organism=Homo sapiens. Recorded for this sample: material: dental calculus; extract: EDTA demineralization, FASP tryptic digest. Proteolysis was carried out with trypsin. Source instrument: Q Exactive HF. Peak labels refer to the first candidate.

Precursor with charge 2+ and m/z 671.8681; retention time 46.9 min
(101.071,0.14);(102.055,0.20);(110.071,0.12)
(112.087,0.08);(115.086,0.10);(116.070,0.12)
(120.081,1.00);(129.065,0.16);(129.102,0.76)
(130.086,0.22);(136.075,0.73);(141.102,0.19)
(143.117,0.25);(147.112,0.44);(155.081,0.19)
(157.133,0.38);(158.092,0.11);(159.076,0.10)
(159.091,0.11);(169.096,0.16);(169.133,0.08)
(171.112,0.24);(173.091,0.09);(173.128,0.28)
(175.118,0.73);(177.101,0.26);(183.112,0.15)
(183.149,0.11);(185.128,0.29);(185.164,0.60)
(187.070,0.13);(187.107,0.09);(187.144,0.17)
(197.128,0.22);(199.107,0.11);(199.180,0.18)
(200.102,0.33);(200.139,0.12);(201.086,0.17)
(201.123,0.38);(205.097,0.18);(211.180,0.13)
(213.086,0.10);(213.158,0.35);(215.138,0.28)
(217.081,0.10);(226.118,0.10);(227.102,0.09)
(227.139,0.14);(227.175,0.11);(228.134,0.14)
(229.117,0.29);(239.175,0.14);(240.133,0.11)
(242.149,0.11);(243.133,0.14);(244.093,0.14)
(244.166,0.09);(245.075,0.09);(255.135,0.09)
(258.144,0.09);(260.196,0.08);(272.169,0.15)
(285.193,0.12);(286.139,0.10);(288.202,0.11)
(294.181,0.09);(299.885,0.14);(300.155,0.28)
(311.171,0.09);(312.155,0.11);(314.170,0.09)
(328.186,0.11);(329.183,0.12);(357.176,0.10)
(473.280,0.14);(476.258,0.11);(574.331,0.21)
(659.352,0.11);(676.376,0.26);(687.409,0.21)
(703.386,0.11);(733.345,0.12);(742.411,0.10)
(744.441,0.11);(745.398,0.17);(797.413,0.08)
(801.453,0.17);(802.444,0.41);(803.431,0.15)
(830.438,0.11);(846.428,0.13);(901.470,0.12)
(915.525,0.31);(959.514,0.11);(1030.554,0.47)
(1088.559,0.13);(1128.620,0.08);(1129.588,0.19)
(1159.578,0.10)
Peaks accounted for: y1 +R at 175.118; y2 +L at 288.202; y4 +GQ at 473.280; y5 +T at 574.331; y6 +I at 687.409; y7 +D at 802.444; y8 +L at 915.525; y9 +N(+0.98) at 1030.554; b2 +AG at 129.065; b3 +A at 200.102; y1-NH3 at 158.092; a2 at 101.071; R-NH3 immonium at 112.087
Best hit: AGALN(+0.98)LDITGQLR (confidence 99%)
PTMs: deamidation on N5
Molecular formula: C57H99N17O20
Monoisotopic mass: 1341.7252 Da
Explained intensity: 18%
Backbone bonds with an ion: 10 of 12
Protein's organism: Homo sapiens
Observed mass: 1341.722 Da